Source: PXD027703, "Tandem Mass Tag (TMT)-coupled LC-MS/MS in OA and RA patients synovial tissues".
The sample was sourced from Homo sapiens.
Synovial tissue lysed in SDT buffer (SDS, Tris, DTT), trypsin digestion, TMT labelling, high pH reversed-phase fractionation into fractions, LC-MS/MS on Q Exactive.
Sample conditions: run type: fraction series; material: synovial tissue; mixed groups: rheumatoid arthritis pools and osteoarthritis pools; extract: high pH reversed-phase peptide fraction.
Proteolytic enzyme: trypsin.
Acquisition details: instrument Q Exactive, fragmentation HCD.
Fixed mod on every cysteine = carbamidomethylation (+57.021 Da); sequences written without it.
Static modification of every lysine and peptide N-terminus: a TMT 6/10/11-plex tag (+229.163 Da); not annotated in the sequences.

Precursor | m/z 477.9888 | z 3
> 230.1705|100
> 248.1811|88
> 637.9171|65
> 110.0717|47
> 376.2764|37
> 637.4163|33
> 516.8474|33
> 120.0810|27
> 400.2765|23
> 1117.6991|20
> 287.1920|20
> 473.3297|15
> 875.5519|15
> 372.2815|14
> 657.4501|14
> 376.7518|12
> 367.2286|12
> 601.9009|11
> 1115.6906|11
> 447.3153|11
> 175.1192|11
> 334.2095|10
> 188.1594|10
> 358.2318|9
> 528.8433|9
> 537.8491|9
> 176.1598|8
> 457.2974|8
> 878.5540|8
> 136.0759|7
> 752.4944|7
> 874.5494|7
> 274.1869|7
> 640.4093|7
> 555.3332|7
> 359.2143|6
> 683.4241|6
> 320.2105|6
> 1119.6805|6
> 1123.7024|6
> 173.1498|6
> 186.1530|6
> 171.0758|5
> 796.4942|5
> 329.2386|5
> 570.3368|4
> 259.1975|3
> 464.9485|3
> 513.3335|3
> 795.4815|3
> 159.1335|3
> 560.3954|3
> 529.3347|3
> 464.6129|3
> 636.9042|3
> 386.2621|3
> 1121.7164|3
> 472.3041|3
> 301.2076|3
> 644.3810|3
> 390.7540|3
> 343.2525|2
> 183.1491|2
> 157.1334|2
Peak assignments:
230.1705  cleaved tag
259.1975  a1
287.1920  b1
372.2815  a2
376.2764  y1
400.2765  b2
447.3153  y2
472.3041  precursor-17^3
516.8474  y5^2
528.8433  b6^2
560.3954  y3
Call: GLN(+0.98)KLAK
Est. probability: 0.98
PTMs: deamidation on N3
Matched intensity: 30%
Bonds covered: 5 of 6
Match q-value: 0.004
Precursor neutral mass: 1430.945 Da